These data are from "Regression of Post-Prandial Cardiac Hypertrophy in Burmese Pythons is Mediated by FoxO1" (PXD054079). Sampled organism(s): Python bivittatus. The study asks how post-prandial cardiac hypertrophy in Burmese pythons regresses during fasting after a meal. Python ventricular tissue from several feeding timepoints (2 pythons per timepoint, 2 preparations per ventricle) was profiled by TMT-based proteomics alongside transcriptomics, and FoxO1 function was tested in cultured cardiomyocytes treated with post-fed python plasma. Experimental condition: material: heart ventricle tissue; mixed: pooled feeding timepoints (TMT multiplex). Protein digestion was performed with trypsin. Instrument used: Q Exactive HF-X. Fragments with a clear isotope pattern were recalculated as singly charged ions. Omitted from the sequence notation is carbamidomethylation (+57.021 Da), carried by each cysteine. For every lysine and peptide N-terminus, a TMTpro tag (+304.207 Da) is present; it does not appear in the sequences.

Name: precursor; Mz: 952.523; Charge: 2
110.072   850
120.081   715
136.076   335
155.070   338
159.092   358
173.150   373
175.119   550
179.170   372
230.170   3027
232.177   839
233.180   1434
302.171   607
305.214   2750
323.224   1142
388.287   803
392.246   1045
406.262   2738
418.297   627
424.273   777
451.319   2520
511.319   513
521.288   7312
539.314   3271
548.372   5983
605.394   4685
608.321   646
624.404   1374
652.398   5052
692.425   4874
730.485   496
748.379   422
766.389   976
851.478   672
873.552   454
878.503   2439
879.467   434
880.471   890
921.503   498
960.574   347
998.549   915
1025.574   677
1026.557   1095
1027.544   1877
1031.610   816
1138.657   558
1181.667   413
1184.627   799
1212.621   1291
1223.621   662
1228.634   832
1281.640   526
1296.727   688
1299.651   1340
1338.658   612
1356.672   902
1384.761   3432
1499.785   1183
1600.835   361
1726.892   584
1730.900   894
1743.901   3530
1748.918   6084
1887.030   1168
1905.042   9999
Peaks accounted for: 451.319 is y1, 548.372 is y2, 605.394 is y3, 692.425 is y4, 878.503 is y5, 1025.574 is y6, 1138.657 is y7, 1296.727 is y9, 406.262 is b1, 521.288 is b2, 608.321 is b3, 766.389 is b5, 879.467 is b6, 1212.621 is b8, 1299.651 is b9, 1356.672 is b10, 748.379 is b5-H2O, 1281.640 is b9-H2O, 1338.658 is b10-H2O, 851.478 is a6, 1184.627 is a8, 120.081 is Imm-F, 159.092 is Imm-W, 305.214 is whole tag
Suggested sequence: TN[Deamidated]SGTLFWSGPK (99%)
Formula: C75[13C]14H136N16[15N]4O25 | Intensity explained: 43% | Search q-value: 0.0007 | Protein: E1 ubiquitin-activating enzyme (UBA1, A0A9F5IFX0) | Protein positions: 736-747 | Residues whose order the peaks leave open: G4-T5